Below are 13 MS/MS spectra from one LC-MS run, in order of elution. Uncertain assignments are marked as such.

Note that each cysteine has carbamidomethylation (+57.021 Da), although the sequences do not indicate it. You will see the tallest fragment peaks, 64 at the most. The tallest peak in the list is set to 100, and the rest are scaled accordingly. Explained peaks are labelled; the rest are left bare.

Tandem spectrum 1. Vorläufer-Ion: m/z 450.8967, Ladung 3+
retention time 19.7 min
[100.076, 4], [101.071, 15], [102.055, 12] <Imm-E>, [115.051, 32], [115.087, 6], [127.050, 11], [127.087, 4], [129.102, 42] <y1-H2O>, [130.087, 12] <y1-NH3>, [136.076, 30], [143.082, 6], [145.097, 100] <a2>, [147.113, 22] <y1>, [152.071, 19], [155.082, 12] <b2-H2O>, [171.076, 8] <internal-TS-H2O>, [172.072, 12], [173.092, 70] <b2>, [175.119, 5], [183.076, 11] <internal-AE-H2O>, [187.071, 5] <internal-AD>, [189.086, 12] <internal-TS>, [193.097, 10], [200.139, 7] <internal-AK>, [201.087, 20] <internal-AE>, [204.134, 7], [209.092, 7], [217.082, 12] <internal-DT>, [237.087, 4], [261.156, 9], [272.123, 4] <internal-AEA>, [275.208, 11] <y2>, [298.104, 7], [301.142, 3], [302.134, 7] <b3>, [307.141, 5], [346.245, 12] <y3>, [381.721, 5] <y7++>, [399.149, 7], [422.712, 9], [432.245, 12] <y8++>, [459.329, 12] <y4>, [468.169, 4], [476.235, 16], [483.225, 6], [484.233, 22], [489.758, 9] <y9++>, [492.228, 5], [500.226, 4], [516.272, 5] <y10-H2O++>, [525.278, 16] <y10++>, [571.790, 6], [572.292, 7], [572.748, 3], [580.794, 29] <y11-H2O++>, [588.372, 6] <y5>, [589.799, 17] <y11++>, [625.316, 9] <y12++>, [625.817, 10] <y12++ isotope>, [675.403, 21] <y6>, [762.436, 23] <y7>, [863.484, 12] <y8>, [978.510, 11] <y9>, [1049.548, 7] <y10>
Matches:
1) TAEADTSSELAKK	99%

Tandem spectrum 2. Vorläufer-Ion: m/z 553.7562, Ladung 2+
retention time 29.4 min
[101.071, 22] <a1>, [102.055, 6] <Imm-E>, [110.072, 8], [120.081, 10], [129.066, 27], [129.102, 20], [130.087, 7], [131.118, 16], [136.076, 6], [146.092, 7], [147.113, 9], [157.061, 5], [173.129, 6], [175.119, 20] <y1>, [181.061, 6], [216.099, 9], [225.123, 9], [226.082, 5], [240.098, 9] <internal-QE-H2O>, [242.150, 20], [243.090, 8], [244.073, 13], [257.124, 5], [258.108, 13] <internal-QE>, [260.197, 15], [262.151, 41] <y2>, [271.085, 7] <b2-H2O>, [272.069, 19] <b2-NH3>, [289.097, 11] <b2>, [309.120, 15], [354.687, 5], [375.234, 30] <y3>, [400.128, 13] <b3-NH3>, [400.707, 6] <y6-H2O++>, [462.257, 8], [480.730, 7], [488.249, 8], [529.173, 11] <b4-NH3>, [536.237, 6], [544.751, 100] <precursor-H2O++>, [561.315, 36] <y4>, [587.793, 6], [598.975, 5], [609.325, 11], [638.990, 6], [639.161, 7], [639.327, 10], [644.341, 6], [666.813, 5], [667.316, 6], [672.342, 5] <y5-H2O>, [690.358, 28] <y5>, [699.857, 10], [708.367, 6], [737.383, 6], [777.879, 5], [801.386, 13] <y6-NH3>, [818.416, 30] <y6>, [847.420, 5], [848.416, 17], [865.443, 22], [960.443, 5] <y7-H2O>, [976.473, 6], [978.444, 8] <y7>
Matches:
1) QCQEWLSR	99%

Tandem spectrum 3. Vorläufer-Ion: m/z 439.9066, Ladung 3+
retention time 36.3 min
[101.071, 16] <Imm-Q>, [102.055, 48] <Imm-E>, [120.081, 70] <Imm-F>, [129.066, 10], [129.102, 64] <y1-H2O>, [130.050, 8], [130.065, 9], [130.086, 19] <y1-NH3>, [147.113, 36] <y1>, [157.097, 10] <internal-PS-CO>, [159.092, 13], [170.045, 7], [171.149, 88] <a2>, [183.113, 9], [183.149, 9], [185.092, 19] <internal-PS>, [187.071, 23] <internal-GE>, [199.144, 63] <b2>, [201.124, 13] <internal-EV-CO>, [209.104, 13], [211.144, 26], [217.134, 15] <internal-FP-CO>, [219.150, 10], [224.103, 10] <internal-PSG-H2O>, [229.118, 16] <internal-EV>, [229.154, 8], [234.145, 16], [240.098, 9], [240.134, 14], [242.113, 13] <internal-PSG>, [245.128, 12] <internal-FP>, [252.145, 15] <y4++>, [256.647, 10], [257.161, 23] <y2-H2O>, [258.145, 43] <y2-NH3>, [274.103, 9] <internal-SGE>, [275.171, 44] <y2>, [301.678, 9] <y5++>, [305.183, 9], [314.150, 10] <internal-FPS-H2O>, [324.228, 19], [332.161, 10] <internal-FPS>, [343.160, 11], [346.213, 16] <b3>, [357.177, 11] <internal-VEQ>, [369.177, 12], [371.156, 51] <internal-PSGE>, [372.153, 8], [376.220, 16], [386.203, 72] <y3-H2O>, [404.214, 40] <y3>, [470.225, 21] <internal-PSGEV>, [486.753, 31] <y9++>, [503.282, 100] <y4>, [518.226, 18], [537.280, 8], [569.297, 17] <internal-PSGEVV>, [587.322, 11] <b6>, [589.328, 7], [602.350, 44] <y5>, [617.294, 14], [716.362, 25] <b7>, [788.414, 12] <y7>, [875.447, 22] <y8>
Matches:
1) VVFPSGEVVEQK	99%

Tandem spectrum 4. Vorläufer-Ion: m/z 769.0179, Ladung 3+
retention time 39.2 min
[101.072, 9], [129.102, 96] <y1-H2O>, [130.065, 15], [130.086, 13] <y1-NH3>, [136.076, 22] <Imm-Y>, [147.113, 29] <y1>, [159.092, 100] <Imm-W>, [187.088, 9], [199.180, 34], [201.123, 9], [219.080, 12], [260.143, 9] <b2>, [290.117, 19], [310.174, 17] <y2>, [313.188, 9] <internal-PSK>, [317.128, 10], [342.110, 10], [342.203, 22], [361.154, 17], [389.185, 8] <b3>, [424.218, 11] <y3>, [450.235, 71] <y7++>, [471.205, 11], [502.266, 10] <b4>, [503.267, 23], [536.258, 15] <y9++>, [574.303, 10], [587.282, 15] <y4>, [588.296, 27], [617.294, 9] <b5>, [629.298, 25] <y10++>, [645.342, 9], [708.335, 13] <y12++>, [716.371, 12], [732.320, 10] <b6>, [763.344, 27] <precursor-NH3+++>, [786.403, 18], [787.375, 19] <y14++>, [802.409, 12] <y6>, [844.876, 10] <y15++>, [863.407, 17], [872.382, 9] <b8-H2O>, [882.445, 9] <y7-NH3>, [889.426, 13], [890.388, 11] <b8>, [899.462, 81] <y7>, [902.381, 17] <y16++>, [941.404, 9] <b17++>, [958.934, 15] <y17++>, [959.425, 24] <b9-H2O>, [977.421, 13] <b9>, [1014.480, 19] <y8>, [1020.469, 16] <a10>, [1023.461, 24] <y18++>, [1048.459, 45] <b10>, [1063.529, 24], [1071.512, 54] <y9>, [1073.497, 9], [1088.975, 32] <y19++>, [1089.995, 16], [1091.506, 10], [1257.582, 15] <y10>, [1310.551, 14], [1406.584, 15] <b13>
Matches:
1) KMEIDDGTSAWGDPSKYNYK	99%

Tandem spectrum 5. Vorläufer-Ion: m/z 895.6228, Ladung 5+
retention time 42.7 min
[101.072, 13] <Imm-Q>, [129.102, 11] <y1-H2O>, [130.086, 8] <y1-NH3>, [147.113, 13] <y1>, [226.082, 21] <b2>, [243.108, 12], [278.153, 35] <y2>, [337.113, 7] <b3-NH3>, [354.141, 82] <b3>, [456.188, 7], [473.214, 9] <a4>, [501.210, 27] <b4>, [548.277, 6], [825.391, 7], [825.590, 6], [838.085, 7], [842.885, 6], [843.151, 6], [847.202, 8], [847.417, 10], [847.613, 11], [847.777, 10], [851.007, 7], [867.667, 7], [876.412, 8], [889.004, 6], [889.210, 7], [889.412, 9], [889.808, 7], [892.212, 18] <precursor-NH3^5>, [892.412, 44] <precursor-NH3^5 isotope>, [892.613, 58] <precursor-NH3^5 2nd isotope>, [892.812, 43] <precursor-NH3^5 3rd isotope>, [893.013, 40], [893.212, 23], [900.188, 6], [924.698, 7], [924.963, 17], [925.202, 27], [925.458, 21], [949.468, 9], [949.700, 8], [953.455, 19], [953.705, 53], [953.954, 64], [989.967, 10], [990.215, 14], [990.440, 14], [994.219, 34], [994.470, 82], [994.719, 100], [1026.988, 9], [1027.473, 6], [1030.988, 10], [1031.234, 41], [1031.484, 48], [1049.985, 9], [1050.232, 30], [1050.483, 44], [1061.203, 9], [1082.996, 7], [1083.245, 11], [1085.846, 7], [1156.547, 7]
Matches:
1) (pyro)-QNQFYDTQVIKQENESGYERRPLEMEQQQAYRPEMK	60%

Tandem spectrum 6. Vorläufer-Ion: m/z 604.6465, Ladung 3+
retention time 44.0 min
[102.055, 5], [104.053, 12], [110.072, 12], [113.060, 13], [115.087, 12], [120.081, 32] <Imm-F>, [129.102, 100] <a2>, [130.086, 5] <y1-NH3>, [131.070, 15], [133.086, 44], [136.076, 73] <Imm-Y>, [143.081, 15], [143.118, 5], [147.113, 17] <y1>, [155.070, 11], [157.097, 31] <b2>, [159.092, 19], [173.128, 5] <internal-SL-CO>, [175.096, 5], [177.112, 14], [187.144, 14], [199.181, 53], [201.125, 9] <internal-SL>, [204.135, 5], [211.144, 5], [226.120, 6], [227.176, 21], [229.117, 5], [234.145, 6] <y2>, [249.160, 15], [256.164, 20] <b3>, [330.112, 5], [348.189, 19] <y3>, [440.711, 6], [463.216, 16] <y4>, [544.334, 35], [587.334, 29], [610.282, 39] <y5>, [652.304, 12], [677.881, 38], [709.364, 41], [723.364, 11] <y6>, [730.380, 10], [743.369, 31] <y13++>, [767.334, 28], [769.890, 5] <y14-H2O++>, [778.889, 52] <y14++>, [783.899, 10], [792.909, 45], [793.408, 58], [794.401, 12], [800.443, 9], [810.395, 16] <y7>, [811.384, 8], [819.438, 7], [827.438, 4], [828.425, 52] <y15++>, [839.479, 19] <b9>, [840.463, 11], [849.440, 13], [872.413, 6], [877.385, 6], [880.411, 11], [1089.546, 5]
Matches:
1) GVVAIRDGAYSLFDNSK	99%

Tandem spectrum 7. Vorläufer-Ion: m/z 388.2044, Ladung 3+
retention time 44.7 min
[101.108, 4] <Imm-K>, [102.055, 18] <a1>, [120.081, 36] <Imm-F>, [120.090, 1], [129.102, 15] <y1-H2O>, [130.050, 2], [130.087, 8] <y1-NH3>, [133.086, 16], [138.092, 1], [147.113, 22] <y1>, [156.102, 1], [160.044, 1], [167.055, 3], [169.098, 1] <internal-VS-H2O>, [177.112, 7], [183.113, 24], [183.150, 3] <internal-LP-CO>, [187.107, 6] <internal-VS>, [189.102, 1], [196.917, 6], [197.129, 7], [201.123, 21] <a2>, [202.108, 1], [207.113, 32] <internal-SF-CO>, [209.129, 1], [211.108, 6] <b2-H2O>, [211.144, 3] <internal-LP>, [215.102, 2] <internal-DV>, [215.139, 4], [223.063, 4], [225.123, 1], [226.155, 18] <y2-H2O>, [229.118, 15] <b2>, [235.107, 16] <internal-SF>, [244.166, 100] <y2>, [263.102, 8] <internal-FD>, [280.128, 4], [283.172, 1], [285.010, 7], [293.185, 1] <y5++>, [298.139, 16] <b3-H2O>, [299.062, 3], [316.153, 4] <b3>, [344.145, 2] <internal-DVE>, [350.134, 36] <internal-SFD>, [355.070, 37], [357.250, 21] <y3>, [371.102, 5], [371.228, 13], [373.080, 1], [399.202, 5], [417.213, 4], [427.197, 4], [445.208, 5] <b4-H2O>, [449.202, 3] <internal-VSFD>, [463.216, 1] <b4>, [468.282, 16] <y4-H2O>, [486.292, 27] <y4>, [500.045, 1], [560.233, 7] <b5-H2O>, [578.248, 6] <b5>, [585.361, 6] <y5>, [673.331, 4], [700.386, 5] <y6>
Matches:
1) EVSFDVELPK	99%

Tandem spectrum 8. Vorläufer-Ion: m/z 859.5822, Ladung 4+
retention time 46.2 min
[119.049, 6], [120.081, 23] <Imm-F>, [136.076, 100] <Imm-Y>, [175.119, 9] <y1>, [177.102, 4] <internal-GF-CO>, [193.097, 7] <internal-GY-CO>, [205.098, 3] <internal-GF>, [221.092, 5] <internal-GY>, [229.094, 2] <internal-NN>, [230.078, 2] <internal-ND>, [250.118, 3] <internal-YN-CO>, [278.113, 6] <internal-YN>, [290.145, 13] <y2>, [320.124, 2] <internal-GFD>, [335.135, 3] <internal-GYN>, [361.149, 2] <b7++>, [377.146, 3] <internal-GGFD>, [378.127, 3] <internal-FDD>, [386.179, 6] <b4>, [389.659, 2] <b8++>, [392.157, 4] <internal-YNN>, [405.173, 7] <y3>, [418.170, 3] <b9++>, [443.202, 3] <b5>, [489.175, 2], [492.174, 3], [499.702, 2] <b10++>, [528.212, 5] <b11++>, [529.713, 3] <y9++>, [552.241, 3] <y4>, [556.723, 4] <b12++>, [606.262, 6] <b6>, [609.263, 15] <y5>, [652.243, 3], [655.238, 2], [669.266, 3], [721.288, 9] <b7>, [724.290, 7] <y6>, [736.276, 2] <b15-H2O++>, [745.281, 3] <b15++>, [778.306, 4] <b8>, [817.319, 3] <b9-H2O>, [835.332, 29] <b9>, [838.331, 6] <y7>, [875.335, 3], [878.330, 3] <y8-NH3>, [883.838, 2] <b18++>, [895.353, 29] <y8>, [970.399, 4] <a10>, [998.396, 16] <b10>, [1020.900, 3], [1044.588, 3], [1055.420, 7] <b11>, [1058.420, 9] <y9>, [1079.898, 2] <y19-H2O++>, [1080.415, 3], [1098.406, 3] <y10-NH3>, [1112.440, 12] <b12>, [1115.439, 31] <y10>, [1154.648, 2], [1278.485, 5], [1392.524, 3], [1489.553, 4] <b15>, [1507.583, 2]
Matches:
1) RGGDGYDGGYGGFDDYGGYNNYGYGNDGFDDR	99%

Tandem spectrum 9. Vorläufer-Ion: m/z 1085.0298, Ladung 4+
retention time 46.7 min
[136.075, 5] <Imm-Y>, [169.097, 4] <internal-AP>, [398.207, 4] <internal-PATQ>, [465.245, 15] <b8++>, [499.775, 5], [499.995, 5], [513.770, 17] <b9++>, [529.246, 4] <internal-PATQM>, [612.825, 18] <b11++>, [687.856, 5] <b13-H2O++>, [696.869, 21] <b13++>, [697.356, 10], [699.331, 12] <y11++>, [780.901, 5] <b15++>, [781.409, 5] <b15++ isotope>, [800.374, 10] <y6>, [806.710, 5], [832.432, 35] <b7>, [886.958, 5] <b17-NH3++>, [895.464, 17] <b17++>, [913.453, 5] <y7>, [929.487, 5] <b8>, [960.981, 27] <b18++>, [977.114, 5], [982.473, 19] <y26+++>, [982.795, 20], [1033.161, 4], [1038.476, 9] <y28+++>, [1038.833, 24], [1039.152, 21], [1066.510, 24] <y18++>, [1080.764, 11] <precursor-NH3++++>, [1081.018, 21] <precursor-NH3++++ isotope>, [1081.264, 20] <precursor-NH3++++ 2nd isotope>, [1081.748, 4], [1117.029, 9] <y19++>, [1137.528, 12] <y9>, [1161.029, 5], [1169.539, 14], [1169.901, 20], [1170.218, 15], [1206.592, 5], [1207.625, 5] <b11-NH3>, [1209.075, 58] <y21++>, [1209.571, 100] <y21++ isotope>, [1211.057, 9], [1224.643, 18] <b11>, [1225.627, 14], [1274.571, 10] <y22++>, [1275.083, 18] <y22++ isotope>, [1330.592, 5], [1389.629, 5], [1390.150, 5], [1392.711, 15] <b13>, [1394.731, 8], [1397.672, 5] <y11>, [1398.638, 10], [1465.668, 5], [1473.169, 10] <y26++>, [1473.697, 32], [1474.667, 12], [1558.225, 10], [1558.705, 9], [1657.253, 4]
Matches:
1) (ac)-SKRPSYAPPPTPAPATQMPSTPGFVGYNPYSHLAYNNYR	90%

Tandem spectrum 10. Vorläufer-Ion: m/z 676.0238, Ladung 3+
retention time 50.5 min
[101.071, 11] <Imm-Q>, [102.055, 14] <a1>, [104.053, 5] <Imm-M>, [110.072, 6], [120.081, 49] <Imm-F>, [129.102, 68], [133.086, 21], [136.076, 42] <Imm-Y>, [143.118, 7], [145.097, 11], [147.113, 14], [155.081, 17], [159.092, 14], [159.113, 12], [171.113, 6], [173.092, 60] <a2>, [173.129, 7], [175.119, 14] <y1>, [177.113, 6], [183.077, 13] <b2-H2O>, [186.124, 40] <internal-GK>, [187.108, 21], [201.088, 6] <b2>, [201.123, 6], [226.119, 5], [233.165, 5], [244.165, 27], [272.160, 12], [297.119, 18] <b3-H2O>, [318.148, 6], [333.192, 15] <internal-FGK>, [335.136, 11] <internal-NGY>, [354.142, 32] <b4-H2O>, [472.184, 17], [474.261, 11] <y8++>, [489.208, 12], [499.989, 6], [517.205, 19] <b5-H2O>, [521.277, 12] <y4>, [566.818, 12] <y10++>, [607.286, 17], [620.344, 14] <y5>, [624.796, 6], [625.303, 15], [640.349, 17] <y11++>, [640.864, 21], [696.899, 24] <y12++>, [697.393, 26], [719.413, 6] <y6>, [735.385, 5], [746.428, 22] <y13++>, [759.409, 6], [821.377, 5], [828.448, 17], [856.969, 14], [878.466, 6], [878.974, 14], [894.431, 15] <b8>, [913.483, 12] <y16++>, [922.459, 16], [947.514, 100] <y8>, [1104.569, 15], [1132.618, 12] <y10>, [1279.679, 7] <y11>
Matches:
1) EANGYVLFGKPMVVQFAR	99%

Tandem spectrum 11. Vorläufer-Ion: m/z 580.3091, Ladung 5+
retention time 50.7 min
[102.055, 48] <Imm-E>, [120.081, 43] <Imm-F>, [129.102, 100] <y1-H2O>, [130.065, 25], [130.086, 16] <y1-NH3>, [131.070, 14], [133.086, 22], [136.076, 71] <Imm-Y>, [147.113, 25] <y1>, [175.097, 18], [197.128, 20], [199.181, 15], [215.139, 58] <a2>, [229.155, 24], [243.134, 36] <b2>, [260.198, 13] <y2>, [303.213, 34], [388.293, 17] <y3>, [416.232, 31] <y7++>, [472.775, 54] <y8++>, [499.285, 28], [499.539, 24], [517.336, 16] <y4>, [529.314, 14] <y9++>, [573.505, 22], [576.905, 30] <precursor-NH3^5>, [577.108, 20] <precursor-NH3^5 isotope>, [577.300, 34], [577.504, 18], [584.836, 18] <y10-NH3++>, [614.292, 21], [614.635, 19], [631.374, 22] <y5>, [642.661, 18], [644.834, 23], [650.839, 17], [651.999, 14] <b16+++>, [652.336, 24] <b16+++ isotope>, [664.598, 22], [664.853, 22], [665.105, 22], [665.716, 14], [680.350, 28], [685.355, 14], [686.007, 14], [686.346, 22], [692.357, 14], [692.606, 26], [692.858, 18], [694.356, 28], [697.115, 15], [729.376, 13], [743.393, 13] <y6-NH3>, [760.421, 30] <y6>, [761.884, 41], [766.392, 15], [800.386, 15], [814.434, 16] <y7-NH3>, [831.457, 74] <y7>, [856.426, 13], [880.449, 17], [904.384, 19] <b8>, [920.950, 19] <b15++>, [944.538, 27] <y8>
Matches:
1) LEKDDSTDFKKLYEQILAENEKLK	90%

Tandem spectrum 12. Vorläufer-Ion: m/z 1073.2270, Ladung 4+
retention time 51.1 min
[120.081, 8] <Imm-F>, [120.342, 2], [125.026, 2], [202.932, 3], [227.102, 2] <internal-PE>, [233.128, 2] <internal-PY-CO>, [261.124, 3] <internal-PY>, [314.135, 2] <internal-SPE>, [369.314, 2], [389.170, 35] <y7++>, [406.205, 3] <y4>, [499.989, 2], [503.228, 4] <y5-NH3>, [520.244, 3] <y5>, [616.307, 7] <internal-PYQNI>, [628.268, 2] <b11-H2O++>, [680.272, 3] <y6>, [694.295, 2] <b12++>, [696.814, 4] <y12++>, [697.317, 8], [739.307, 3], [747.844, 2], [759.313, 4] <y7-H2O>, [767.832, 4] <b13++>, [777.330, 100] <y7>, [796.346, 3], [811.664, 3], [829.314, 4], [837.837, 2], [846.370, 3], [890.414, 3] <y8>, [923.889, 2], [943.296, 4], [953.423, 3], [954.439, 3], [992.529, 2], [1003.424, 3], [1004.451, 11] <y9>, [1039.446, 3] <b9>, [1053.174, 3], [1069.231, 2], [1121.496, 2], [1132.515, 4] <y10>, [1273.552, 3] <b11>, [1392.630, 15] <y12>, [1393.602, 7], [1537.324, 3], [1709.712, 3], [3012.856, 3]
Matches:
1) ELQDHSNQSSFNFSSPESWVNTTSSTPYQNIPCNGSSR	90%

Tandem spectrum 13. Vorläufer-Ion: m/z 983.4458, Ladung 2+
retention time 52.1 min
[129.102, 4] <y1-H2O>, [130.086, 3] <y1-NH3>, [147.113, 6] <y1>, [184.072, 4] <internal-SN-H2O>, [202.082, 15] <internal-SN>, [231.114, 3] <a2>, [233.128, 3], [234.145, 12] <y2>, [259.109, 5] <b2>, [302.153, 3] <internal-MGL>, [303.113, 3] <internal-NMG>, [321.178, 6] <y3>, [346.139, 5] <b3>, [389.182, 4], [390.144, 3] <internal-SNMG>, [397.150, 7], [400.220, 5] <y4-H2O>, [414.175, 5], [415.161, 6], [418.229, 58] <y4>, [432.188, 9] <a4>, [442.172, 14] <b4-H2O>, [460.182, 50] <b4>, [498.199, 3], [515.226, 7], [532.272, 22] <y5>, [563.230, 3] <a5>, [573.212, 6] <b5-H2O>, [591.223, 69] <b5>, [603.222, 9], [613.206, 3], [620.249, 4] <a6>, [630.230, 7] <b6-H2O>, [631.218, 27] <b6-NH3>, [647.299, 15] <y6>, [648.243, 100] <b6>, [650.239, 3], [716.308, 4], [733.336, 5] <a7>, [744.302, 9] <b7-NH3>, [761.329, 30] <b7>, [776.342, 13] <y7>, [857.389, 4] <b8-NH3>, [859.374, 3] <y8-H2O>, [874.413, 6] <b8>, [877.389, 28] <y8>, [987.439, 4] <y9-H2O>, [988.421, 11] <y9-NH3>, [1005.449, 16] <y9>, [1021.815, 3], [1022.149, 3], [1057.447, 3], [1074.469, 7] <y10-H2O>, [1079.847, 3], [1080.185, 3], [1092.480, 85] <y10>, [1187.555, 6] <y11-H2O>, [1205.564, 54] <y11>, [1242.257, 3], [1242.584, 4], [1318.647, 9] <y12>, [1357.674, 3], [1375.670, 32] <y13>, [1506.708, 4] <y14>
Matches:
1) (pyro)-QFSNMGLLSQTEDNPSSK	99%

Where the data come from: The sample under study is from Homo sapiens. Conditions of this sample: strain: HEK293T; medium: DMEM with 10% fetal calf serum and 2 mM glutamine; method: Q Exactive, HCD, label-free. The proteins were cleaved with trypsin. Ions fragmented via HCD.